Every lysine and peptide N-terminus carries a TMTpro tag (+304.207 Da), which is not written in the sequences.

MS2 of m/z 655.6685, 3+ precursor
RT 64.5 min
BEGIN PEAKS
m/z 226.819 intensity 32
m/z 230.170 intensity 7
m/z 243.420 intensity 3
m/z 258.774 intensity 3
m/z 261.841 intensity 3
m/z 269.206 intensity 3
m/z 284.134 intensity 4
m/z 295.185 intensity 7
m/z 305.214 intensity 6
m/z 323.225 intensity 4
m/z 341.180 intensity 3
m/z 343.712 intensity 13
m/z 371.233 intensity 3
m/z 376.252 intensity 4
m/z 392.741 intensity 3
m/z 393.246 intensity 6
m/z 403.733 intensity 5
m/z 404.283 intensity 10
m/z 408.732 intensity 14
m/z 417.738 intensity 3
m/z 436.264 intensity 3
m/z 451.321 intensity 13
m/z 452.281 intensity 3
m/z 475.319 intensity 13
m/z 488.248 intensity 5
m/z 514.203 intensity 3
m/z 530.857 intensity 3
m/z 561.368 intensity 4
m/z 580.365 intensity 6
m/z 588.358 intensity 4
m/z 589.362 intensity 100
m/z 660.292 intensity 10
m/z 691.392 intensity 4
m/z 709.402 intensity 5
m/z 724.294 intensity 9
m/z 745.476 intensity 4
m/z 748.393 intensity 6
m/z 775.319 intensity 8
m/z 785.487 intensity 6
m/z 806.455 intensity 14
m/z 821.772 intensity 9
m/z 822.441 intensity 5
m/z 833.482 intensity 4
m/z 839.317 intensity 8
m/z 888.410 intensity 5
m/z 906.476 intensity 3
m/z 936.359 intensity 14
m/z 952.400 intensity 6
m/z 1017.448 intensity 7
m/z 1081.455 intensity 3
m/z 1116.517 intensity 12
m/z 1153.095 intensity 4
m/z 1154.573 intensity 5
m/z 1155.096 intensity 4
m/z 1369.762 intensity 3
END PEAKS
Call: VANPVVELDGDEM[Oxidation]TR
How sure: 99%
PTMs: oxidation on M13
Formula: C76[13C]7H138N20[15N]2O30S
Calculated mass: 1963.9845 Da
Cleavages seen: 8 of 14
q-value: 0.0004
Protein match: Isocitrate dehydrogenase [NADP] (icdA, Q6MH39)
Location: 6-20
Taxon: Bdellovibrio bacteriovorus
Residues the ladder does not order: P4-V5, G10-R15
Interpreted peaks:
whole tag: 305.214
b1: 404.283
b2: 475.319
y4-CH4SO: 488.248
a3: 561.368
b3: 589.362
y6-CH4SO: 660.292
y6: 724.294
y7-CH4SO: 775.319
b5: 785.487
y7: 839.317
y8-CH4SO: 888.410
y8: 952.400
y9-CH4SO: 1017.448
y9: 1081.455
y10-CH4SO: 1116.517

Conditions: This one is from Bdellovibrio bacteriovorus HD100. Digestion was done with trypsin. Instrument = Orbitrap Fusion Lumos.